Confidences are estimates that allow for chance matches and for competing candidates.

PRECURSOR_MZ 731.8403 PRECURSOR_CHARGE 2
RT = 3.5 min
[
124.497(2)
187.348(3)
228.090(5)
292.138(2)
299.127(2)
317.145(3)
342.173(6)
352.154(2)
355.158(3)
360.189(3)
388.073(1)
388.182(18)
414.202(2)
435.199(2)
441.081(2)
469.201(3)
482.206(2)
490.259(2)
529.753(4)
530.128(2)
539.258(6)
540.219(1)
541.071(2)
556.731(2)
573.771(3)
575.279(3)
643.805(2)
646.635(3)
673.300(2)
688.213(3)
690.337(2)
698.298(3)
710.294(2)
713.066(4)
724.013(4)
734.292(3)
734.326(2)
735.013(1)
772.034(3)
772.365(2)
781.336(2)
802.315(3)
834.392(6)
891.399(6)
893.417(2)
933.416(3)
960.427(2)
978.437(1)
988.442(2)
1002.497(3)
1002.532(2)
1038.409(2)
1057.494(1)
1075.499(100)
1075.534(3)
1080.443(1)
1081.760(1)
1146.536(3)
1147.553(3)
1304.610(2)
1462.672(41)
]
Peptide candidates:
#1 ASSAAPSGSGEAESVR [99%]
Modified residues: none
Chemical formula: C57H95N19O26
Calculated mass: 1461.6696 Da
Explained intensity: 61%
Bond coverage: 7 of 15
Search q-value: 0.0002
Protein: Pantothenate kinase 2, mitochondrial (Pank2, Q7M753)
Measured neutral mass: 1461.666 Da
Annotation:
* 1075.50 = y11
* 1462.67 = p
* 388.18 = b5
* 834.39 = y8
* 573.77 = y12++
* 360.19 = a5
* 698.30 = b9-H2O
* 1146.54 = y12
* 317.15 = b4
* 690.34 = y6
* 490.26 = y4
* 643.81 = y14-H2O++
* 960.43 = y10-H2O
* 1304.61 = y14
* 1057.49 = y11-H2O
* 978.44 = y10

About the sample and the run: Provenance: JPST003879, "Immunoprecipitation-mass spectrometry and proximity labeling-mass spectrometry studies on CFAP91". Origin (species): Mus musculus. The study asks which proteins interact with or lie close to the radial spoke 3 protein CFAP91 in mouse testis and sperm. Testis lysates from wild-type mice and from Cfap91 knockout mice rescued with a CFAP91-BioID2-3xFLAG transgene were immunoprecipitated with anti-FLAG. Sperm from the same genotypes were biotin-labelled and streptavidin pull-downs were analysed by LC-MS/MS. Conditions of this sample: method: nanoLC-MS/MS, timsTOF Pro. Peptides were produced with trypsin as the protease.